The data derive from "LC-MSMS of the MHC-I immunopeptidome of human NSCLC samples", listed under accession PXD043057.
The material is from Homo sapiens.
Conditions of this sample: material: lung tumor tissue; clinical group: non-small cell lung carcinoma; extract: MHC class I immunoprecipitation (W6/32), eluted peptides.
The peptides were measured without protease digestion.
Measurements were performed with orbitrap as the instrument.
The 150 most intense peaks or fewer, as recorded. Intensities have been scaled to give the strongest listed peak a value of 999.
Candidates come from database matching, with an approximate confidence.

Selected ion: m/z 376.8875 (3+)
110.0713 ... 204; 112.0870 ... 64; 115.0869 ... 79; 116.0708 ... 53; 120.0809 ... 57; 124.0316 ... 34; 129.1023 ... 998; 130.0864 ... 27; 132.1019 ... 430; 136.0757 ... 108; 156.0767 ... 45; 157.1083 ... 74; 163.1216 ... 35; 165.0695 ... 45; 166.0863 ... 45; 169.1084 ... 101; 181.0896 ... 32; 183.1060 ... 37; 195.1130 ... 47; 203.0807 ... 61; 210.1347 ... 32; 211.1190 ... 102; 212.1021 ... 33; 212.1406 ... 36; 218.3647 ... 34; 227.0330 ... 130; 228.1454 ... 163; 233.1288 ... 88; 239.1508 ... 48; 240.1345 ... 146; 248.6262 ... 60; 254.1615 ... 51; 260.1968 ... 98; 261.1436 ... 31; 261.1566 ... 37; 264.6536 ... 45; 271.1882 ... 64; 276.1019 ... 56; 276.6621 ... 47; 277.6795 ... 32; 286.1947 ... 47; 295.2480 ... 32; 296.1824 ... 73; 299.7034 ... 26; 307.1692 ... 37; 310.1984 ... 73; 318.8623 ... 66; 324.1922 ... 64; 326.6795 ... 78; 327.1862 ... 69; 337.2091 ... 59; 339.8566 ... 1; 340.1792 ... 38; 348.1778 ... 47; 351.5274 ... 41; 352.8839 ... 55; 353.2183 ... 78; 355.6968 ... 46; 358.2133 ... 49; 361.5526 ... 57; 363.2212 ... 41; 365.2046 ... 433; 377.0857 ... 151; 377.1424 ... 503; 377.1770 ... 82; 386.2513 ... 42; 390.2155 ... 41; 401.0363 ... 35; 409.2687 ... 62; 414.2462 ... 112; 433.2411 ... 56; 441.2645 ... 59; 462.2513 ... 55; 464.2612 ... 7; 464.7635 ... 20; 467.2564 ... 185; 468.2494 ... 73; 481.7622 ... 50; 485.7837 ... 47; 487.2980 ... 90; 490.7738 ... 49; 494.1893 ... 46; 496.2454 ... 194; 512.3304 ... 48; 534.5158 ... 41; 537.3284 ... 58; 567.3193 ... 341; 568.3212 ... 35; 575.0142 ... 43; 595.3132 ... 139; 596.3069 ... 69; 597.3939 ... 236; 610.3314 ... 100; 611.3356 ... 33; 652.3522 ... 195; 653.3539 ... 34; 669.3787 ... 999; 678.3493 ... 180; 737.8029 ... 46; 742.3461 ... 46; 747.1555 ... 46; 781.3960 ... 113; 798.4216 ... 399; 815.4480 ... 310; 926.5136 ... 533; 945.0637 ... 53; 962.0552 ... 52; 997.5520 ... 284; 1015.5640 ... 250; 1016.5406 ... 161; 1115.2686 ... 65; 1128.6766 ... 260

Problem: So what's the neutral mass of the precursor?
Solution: 1127.641 Da, calculated as (m/z − 1.00728) × 3.

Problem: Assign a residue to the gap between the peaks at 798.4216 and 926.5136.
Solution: Difference 128.0920, in line with lysine (K) (residue mass 128.0950).

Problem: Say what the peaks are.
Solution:
* 669.3787 = b5+
* 926.5136 = b7+
* 132.1019 = y1+
* 798.4216 = b6+
* 997.5520 = b8+
* 652.3522 = b5-NH3+
* 781.3960 = b6-NH3+
* 326.6795 = b5-NH3++
* 157.1083 = b2++
* 296.1824 = b2-NH3+
* 112.0870 = immonium R-NH3
* 409.2687 = b3-NH3+
* 537.3284 = b4-NH3+
* 653.3539 = b5-NH3+ isotope
* 277.6795 = b4++

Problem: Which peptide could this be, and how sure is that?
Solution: RRIQDEKAL
How sure: 0.99
Further peaks fit a co-eluting peptide: ARHMVM[+15.9949]QKL, 3+, precursor 377.20. Ions: b2+ 228.1454, y2+ 260.1968, b3+ 365.2046, b4+ 496.2454, b5+ 595.3132, b6+ 742.3461